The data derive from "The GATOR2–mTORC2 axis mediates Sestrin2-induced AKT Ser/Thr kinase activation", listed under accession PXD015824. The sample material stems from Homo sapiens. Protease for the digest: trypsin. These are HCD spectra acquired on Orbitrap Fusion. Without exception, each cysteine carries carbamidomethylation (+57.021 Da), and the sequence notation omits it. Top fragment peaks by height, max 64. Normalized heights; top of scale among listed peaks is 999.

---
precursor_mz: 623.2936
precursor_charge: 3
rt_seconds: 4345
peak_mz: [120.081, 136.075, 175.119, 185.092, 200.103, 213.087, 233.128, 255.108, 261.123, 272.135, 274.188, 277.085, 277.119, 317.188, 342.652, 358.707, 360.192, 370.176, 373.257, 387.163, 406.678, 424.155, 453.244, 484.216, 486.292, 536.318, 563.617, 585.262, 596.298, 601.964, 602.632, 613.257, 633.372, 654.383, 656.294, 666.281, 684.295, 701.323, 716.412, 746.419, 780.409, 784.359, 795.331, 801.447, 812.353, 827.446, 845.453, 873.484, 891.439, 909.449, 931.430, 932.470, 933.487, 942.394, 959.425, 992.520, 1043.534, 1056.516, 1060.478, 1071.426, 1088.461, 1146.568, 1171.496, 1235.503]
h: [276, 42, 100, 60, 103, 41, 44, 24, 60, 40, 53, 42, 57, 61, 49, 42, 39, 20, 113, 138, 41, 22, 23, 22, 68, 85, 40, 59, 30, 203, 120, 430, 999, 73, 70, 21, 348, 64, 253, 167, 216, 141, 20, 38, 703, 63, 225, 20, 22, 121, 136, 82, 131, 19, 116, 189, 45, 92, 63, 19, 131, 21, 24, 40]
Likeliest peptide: DRDPEAQFEM[+15.9949]PYVVR
ID confidence: 0.99
Next best: none found
PTMs: oxidation on M10
Elemental formula: C81H122N22O27S
Monoisotopic mass: 1866.8570 Da
Mass error: +1.0 ppm
Bonds covered: 13 of 14
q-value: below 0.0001
Taxon: Homo sapiens
Precursor neutral mass: 1866.859 Da
Marked peaks:
y5	633.372
b7	812.353
b5	613.257
b6	684.295
imm. F	120.081
y6-CH4SO	716.412
y7-CH4SO	845.453
y6	780.409
prec-CH4SO+++	601.964
y8-CH4SO	992.520
a7	784.359
b3	387.163
a8	931.430
b9	1088.461
y7	909.449
b8	959.425
y3	373.257
internal AQ	200.103
y1	175.119
y8	1056.516
y4	536.318
y5++	317.188
internal DP-CO	185.092
internal PY	261.123
a5	585.262
internal FE	277.119
y2	274.188
b6++	342.652
internal PY-CO	233.128
internal EM[+15.9949]	277.085
imm. Y	136.075
b7++	406.678
internal DP	213.087
b2	272.135
b10	1235.503
internal PYV	360.192
b2-NH3	255.108
b10-CH4SO	1171.496
internal FEM[+15.9949]	424.155
b4	484.216
y7-H2O	891.439
b6-H2O	666.281
b7-NH3	795.331
b9-NH3	1071.426
b8-NH3	942.394